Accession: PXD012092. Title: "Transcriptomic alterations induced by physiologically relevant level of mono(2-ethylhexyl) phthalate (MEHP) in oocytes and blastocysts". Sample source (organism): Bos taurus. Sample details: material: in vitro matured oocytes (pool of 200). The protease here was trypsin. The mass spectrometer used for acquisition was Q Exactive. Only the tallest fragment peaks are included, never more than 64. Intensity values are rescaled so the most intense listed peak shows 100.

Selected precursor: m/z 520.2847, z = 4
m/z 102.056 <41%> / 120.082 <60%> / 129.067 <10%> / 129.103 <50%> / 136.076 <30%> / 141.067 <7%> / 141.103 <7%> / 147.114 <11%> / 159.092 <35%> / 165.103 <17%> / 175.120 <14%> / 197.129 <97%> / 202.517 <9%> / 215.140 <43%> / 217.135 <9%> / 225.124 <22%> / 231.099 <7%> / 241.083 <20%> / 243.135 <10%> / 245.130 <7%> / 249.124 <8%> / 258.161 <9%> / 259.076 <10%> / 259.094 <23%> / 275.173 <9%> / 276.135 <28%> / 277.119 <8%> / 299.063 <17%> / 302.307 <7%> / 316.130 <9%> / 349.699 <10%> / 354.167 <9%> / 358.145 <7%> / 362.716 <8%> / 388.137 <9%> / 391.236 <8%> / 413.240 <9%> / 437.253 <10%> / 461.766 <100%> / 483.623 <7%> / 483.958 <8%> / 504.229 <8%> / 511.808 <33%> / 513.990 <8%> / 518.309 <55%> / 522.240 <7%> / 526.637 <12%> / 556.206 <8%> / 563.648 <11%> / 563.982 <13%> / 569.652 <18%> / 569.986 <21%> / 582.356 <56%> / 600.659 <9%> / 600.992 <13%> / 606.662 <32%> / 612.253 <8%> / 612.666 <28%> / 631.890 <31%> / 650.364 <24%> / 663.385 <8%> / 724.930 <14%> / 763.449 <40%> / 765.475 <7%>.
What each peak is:
y1 175.12
y7 2+ 362.72
y8 2+ 413.24
y9 2+ 461.77
y10 2+ 518.31
y11 2+ 582.36
y12 2+ 631.89
y13 2+ 724.93
y13 3+ 483.62
y14 3+ 526.64
y15 3+ 569.65
y16 3+ 612.67
y17 3+ 650.36
b2 243.14
b2-H2O 225.12
b3-H2O 354.17
b5-H2O 612.25
a1 102.06
a2 215.14
int(GA) 129.07
int(EE-CO) 231.10
int(EE-H2O) 241.08
int(EE) 259.09
int(EW) 316.13
int(EEE) 388.14
immonium W 159.09
y13 3+ iso1 483.96
y15 3+ iso1 569.99
Call: ELEEEWVKLPTGAPRPAR
Assignment confidence: 99%
Elemental formula: C93H148N26O28 | Precursor error: +6.8 ppm | Share of listed intensity explained: 51% | Cleavages seen: 12 of 17 | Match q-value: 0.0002 | Protein: Cytoskeleton-associated protein 5 (CKAP5, A0AAA9T894) | Organism: Bos taurus | Residues whose order the peaks leave open: G12-A17